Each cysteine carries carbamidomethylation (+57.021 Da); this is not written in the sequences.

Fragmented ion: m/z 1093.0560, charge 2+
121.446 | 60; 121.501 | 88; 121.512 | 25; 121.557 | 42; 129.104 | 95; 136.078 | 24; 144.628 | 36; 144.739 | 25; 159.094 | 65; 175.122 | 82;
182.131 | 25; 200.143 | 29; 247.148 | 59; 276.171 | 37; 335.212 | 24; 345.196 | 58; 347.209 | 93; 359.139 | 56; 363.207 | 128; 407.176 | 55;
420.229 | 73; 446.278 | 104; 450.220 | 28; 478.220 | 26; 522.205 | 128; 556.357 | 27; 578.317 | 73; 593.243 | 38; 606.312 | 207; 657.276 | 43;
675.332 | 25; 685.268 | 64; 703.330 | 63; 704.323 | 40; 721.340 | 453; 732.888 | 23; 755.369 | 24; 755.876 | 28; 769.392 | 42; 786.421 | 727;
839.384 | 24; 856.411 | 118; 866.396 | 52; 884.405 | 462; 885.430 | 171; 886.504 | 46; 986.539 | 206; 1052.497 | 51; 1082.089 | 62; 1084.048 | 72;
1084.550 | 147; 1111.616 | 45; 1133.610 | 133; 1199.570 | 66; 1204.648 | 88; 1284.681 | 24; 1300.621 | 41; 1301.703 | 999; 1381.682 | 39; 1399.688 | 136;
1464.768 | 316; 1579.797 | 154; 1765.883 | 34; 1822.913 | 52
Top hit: KAYGWDYPAFTVPNEVATR
Certainty: 99%
Modifications: none; Calculated monoisotopic mass: 2184.0640 Da; Precursor error: +15.3 ppm; Backbone bonds with an ion: 15 of 18; Precursor neutral mass: 2184.097 Da; Order not shown by the fragments: K1-A2, P13-E15
Explained peaks: 1301.703 is y12, 786.421 is y7, 884.405 is b7, 721.340 is b6, 1464.768 is y13, 606.312 is b5, 986.539 is y9, 1579.797 is y14, 1084.550 is p-NH3++, 1399.688 is b12, 1133.610 is y10, 522.205 is int. YGWD, 363.207 is b3, 856.411 is a7, 446.278 is y4, 347.209 is y3, 1204.648 is y11, 175.122 is y1, 578.317 is a5, 420.229 is b4, 1084.048 is p-H2O++, 1199.570 is b10, 159.094 is immonium W, 703.330 is b6-H2O, 345.196 is b3-H2O, 359.139 is int. GWD, 407.176 is int. YGW, 866.396 is b7-H2O, 1822.913 is y16, 1052.497 is b9, 769.392 is y7-NH3, 1300.621 is b11, 1381.682 is b12-H2O, 276.171 is y2, 1765.883 is y15, 200.143 is b2, 182.131 is b2-H2O, 1284.681 is y12-NH3, 335.212 is a3, 136.078 is immonium Y, 732.888 is y13++

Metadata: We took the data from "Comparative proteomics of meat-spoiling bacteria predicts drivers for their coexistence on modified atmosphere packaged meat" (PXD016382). Conditions of this sample: material: bacterial cells; medium: meat simulation medium; time: exponential growth phase. Peptides were produced with trypsin as the protease. Setup: Q Exactive HF-X, HCD.